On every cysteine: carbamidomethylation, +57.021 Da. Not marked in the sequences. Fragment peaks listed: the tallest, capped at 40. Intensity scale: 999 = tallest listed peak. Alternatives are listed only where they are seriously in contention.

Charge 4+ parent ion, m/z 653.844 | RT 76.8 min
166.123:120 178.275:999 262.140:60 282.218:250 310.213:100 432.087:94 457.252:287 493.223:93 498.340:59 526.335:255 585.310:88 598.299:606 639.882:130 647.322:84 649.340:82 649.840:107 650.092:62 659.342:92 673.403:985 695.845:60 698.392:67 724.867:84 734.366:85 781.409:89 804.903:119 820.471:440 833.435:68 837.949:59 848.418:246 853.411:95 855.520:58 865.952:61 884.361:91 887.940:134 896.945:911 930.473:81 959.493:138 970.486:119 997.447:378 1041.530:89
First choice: KGGIVAFFPSYQYLAHVIQCWK, probability 99%
Modified residues: only the fixed ones
Theoretical neutral mass: 2611.3410 Da
Explained intensity: 56%
Organism: Saccharomyces cerevisiae
Neutral mass: 2611.347 Da
Residues the ladder does not order: K1-A6, Y11-Q12, Y13-L14, I18-Q19, C20-K22
Peak labels: [(493.223, "y_3"), (734.366, "y_5"), (833.435, "y_6"), (970.486, "y_7"), (1041.530, "y_8"), (659.342, "y_10 2+"), (804.903, "y_12 2+"), (848.418, "y_13 2+"), (896.945, "y_14 2+"), (598.299, "y_14 3+"), (647.322, "y_15 3+"), (526.335, "b_6"), (673.403, "b_7"), (820.471, "b_8"), (887.940, "y_14-H2O 2+"), (498.340, "a_6"), (649.340, "precursor-H2O 4+")]

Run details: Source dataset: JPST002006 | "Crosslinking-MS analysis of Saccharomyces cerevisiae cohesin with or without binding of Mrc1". Biological source: Saccharomyces cerevisiae. Crosslinking mass spectrometry of purified Saccharomyces cerevisiae cohesin mixed with the replication fork factors Tof1-Csm3 and Chl1, with or without Mrc1, was used to map direct protein contacts between replisome components and cohesin. Crosslinked peptides were enriched by size exclusion chromatography fractionation before LC-MS. The digest was prepared with trypsin. Measurements were performed with Orbitrap Fusion Lumos as the instrument.